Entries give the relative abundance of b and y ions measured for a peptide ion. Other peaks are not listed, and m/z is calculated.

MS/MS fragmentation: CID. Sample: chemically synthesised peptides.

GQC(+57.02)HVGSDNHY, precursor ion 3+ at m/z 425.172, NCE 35
182.081	30	y1
186.087	150	b2
291.626	20	b5++
318.125	20	y5++
320.137	20	b6++
346.118	20	b3
396.170	60	y7++
433.183	40	y3
464.699	50	y8++
483.177	40	b4
544.714	999	y9++
546.717	80	b10++
548.210	40	y4
635.242	50	y5
692.263	80	y6
791.332	10	y7

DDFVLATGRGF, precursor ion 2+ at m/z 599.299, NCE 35
223.108	140	y2
231.061	20	b2
269.143	10	y5++
361.203	30	y7++
378.130	260	b3
379.209	130	y3
410.737	20	y8++
436.230	789	y4
477.198	589	b4
484.272	130	y9++
488.248	150	b9++
516.759	180	b10++
537.278	639	y5
541.785	120	y10++
590.282	999	b5
608.315	819	y6
661.319	450	b6
721.399	849	y7
762.367	529	b7
819.388	60	b8
820.468	190	y8
967.536	40	y9
975.489	519	b9
1032.511	150	b10

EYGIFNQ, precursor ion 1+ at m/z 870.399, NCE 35
261.119	197	y2
293.113	13	b2
350.135	39	b3
408.188	999	y3
463.219	158	b4
521.272	105	y4
578.293	500	y5
610.287	762	b5
724.330	670	b6
741.357	39	y6

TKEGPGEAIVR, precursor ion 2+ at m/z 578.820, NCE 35
175.119	30	y1
230.150	240	b2
257.137	10	b5++
274.187	30	y2
359.193	280	b3
371.216	20	y7++
385.688	10	b8++
387.271	40	y3
416.214	90	b4
458.309	120	y4
464.248	30	y9++
513.267	20	b5
528.296	190	y10++
570.288	270	b6
587.351	30	y5
644.373	30	y6
699.331	50	b7
741.425	380	y7
770.368	20	b8
798.447	819	y8
883.452	20	b9
927.489	999	y9
982.520	60	b10

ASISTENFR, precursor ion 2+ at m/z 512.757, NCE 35
159.076	27	b2
175.119	40	y1
272.160	108	b3
283.140	27	y4++
322.187	95	y2
333.664	13	y5++
359.193	162	b4
377.180	27	y6++
433.722	635	y7++
436.230	162	y3
460.240	108	b5
477.238	243	y8++
565.273	540	y4
589.283	54	b6
666.321	472	y5
703.326	54	b7
753.353	999	y6
850.394	27	b8
866.437	122	y7

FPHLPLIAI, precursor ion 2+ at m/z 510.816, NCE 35
203.139	360	y2
316.223	40	y3
382.187	20	b3
388.755	40	y7++
409.750	110	b7++
429.307	10	y4
437.281	10	y8++
445.268	749	b8++
495.271	130	b4
526.360	110	y5
592.324	10	b5
705.408	120	b6
776.503	130	y7
818.492	999	b7
889.529	400	b8

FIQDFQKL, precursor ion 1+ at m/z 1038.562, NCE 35
388.255	80	y3
389.218	170	b3
504.245	470	b4
535.324	360	y4
650.351	350	y5
651.314	989	b5
778.409	250	y6
779.372	999	b6
891.493	50	y7
907.467	290	b7